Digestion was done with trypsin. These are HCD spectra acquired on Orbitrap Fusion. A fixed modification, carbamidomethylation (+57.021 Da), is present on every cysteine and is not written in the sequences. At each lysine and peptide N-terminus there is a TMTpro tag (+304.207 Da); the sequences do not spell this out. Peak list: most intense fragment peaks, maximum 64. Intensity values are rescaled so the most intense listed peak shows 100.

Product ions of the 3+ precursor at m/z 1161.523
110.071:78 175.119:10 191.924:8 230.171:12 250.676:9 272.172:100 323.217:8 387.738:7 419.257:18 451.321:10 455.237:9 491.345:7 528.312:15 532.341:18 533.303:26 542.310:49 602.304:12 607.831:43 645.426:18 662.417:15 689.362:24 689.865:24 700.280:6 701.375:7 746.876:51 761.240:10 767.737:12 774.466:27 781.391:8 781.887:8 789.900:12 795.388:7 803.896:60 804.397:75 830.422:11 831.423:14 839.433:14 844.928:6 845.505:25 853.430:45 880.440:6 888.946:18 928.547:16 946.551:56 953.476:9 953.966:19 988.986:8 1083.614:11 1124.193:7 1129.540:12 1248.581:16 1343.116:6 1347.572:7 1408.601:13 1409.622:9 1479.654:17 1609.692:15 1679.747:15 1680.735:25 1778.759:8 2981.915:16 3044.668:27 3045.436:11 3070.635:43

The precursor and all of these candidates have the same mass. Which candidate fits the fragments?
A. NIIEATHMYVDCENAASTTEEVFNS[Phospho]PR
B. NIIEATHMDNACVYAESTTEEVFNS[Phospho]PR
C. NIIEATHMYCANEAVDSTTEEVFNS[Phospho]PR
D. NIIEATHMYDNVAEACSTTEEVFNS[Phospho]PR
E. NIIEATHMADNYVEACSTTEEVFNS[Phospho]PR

Candidate D.

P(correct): 99%
Labelled peaks: {"110.071": "imm. H", "175.119": "y(1)", "272.172": "y(2)", "419.257": "b(1)", "455.237": "y(4)-H3PO4", "532.341": "b(2)", "533.303": "b(7)-H2O++", "542.310": "b(7)++", "602.304": "y(5)-H3PO4", "607.831": "b(8)++", "645.426": "b(3)", "689.362": "b(9)++", "689.865": "b(9)++ M+1", "700.280": "y(5)", "701.375": "y(6)-H3PO4", "746.876": "b(10)++", "774.466": "b(4)", "795.388": "b(11)-NH3++", "803.896": "b(11)++", "804.397": "b(11)++ M+1", "830.422": "y(7)-H3PO4", "845.505": "b(5)", "853.430": "b(12)++", "880.440": "b(13)-NH3++", "888.946": "b(13)++", "928.547": "b(6)-H2O", "946.551": "b(6)", "953.476": "b(14)++", "988.986": "b(15)++", "1083.614": "b(7)", "1248.581": "y(11)-H3PO4", "1479.654": "y(13)-H3PO4", "1679.747": "y(15)-H3PO4"}